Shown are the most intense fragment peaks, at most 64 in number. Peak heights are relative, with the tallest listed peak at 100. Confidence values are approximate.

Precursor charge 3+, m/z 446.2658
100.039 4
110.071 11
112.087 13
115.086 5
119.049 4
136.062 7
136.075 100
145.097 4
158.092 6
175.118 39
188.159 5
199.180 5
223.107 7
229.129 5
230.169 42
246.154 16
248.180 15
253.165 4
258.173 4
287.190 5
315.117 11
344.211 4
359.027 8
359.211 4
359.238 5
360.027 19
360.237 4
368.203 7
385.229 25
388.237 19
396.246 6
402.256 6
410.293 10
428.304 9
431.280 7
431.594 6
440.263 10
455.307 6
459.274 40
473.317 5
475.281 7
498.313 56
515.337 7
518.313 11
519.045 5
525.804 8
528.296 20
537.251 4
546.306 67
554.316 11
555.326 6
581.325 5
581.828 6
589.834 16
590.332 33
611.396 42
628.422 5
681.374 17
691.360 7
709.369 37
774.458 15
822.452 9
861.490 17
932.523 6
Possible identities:
#1 (tmt)-GTASYLIRAR, 0.99
Modifications: a TMT 6/10/11-plex tag on the N-terminus
Elemental formula: C56[13C]4H102N17[15N]O16
Monoisotopic mass: 1335.7826 Da
Precursor mass error: -5.2 ppm
Share of listed intensity explained: 73%
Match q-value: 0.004
Protein match: 5,6-dihydroxyindole-2-carboxylic acid oxidase (TYRP1, P17643)
Species: Homo sapiens
Neutral mass: 1335.776 Da
Cleavage: one end was not made by the enzyme
Interpreted peaks:
ion	m/z
y(1)	175.118
y(2)	246.154
y(3)	402.256
y(4)	515.337
y(4)^2	258.173
y(5)	628.422
y(6)^2	396.246
y(8)^2	475.281
y(9)^2	525.804
b(1)	287.190
b(2)	388.237
b(3)	459.274
b(4)	546.306
b(5)	709.369
b(6)	822.452
y(1)-NH3	158.092
y(2)-NH3	229.129
y(3)-NH3	385.229
y(4)-NH3	498.313
y(5)-NH3	611.396
y(6)-NH3	774.458
y(7)-NH3	861.490
y(8)-NH3	932.523
b(4)-H2O	528.296
b(5)-H2O	691.360
a(3)	431.280
a(4)	518.313
a(5)	681.374
p-H2O^3	440.263
imm. R-NH3	112.087
imm. Y	136.075
cleaved tag	230.169

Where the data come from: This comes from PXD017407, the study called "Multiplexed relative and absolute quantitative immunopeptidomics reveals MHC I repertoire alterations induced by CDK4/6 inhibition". Sample source (organism): Homo sapiens. MHC class I peptides immunoprecipitated with heavy-labelled hipMHC standards added, size-exclusion filtered, TMT 6-plex labelled, SP3 cleanup; C18 trap and analytical capillary column, Q Exactive HF-X. Conditions of this sample: strain: IPC-298; material: cultured cells; extract: MHC class I immunoprecipitated peptides. The peptides result from digestion with trypsin. Which fragmentation method? HCD.